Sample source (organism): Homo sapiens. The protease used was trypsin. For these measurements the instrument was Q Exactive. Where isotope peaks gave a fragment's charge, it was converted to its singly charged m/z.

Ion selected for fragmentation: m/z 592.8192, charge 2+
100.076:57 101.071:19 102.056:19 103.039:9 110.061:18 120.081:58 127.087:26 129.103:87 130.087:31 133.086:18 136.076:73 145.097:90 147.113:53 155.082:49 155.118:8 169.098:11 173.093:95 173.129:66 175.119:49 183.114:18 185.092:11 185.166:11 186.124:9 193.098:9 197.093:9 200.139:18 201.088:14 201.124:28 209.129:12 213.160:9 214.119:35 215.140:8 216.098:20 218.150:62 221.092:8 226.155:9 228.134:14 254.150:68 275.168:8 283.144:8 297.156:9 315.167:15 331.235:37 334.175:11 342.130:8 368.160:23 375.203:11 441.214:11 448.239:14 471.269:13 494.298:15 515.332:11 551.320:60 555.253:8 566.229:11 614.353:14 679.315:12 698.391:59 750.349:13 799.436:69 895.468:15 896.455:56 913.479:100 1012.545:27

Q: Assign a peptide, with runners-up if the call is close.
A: ATVNTFGYIAK
ID confidence: confident, 99%

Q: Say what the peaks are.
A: 147.113 y1 | 218.150 y2 | 331.235 y3 | 494.298 y4 | 551.320 y5 | 698.391 y6 | 799.436 y7 | 913.479 y8 | 1012.545 y9 | 173.093 b2 | 129.103 y1-18 | 130.087 y1-17 | 200.139 y2-18 | 201.124 y2-17 | 895.468 y8-18 | 896.455 y8-17 | 448.239 y8-18^2 | 155.082 b2-18 | 254.150 b3-18 | 145.097 a2 | 186.124 int. VN-28 | 193.098 int. GY-28 | 214.119 int. VN | 216.098 int. NT | 221.092 int. GY | 297.156 int. TVN-18 | 315.167 int. TVN | 334.175 int. GYI | 368.160 int. FGY | 120.081 F immonium | 136.076 Y immonium

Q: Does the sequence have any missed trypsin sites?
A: There are none.